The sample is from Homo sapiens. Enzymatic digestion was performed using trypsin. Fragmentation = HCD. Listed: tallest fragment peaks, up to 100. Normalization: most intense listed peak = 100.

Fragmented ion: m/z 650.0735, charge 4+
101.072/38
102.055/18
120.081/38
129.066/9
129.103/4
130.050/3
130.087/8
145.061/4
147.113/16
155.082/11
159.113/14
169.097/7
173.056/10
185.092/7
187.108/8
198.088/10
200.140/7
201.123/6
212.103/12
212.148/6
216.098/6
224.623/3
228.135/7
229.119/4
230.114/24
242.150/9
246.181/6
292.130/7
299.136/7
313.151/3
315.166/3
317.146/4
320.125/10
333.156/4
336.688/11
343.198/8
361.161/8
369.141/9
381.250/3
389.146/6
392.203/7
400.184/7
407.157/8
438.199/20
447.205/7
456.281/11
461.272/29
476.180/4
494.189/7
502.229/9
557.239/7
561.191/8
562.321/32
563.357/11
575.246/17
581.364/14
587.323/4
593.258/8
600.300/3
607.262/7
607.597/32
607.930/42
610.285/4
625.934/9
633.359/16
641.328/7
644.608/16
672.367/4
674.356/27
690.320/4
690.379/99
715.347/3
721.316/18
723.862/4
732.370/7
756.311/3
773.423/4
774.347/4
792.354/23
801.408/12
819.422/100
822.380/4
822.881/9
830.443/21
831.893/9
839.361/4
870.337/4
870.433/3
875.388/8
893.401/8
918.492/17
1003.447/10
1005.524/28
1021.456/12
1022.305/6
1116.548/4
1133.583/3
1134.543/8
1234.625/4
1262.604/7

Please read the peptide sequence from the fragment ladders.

The precursor at m/z 650.0735, charge 4+, has a neutral mass of 2596.265 Da.

The y ions, taken from the C-terminus, build up from water plus a proton (19.018):
y1 147.113: +128.095 = K
y2 246.181: +99.068 = V
y ion 461.272: +215.091 = a gap (could be N + T, or Q + S, in either order)
y ion 562.321: +101.049 = T
y ion 633.359: +71.038 = A
y ion 690.379: +57.020 = G
y ion 819.422: +129.043 = E
y ion 918.492: +99.070 = V
y ion 1005.524: +87.032 = S
y ion 1133.583: +128.059 = Q
y ion 1234.625: +101.042 = T
From the end of the y ladder to the whole peptide (MH+): 1362.65 = a gap (residues unknown)

b series read N-terminus first; origin at a proton (1.007):
b2 173.056: +172.049 = a gap (could be D + G, in either order)
b3 320.125: +147.069 = F
b4 407.157: +87.032 = S
b5 494.189: +87.032 = S
b6 593.258: +99.069 = V
b7 721.316: +128.058 = Q
b8 792.354: +71.038 = A
b9 893.401: +101.047 = T
b10 1021.456: +128.055 = Q
b11 1134.543: +113.087 = L/I
b12 1262.604: +128.061 = Q

Across the two ladders, b 1262.604 to the complement of y 1234.625: 101.05 = T

What the steps support is [gap 172.049]FSSVQATQLQTTQSVEGAT[gap 215.091]VK; they leave the rest open. L stands for leucine or isoleucine, which have the same mass.

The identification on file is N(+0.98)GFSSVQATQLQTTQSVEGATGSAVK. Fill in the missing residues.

N(+0.98)G accounts for the 172.049 gap (calc. 172.048).
GSA accounts for the 215.091 gap (calc. 215.091).
The peptide's calculated mass is 2596.262 Da.

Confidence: 0.99
Interpreted peaks: 101.072 immonium Q | 102.055 immonium E | 120.081 immonium F | 129.066 GA internal | 129.103 y1-H2O | 130.087 y1-NH3 | 145.061 a2 | 147.113 y1 | 159.113 y3²⁺ | 169.097 SV-H2O internal | 173.056 b2 | 187.108 SV internal | 198.088 QS-H2O internal | 200.140 VQ-CO internal | 201.123 VE-CO internal | 212.103 TQ-H2O internal | 216.098 QS internal | 228.135 VQ internal | 229.119 VE internal | 230.114 TQ internal | 242.150 QL internal | 246.181 y2 | 292.130 a3 | 299.136 TQS-H2O internal | 315.166 SVQ internal | 317.146 TQS internal | 320.125 b3 | 336.688 y8-H2O²⁺ | 343.198 TQL internal | 389.146 b4-H2O | 407.157 b4 | 461.272 y5 | 476.180 b5-H2O | 494.189 b5 | 562.321 y6 | 575.246 b6-H2O | 593.258 b6 | 633.359 y7 | 672.367 y8-H2O | 690.379 y8 | 721.316 b7 | 723.862 y15-NH3²⁺ | 732.370 y15²⁺ | 774.347 b8-H2O | 792.354 b8 | 801.408 y9-H2O | 819.422 y9 | 875.388 b9-H2O | 893.401 b9 | 918.492 y10 | 1003.447 b10-H2O | 1005.524 y11 | 1021.456 b10 | 1133.583 y12 | 1134.543 b11 | 1234.625 y13 | 1262.604 b12